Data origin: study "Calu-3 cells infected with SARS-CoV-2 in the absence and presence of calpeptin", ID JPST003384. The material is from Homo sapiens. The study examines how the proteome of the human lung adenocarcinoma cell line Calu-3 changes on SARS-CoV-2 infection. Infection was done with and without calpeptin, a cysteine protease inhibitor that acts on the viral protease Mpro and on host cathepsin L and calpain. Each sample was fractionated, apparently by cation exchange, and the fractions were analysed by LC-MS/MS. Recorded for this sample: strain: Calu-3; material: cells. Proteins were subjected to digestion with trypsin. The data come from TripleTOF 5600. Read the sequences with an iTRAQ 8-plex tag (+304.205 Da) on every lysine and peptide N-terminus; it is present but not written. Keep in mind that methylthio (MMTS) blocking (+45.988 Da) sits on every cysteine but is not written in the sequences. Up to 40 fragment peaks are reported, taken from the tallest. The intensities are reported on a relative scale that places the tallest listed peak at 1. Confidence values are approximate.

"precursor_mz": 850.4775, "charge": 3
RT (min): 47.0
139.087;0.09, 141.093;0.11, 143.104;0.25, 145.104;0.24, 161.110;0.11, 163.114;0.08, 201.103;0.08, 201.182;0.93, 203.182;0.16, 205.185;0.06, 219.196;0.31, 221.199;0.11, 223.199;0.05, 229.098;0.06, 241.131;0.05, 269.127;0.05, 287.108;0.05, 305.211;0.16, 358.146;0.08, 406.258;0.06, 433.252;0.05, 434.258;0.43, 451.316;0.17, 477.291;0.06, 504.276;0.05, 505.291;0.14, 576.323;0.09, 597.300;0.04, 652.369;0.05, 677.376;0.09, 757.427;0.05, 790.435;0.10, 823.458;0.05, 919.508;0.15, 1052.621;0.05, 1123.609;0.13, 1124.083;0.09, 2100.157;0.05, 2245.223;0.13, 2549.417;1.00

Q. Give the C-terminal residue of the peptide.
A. It is lysine (K).

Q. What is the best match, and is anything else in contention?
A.
1) EAATLEVERPLPMEVEK (confidence 0.99)

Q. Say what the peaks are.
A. 305.211 = intact tag, 406.258 = a1, 434.258 = b1, 451.316 = y1, 477.291 = a2, 505.291 = b2, 576.323 = b3, 652.369 = b9++, 677.376 = b4, 757.427 = b11++, 919.508 = b6, 2549.417 = prec

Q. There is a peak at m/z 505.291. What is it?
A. The identity of the m/z 505.291 peak is b2: the first 2 residues (EA), charge 1+.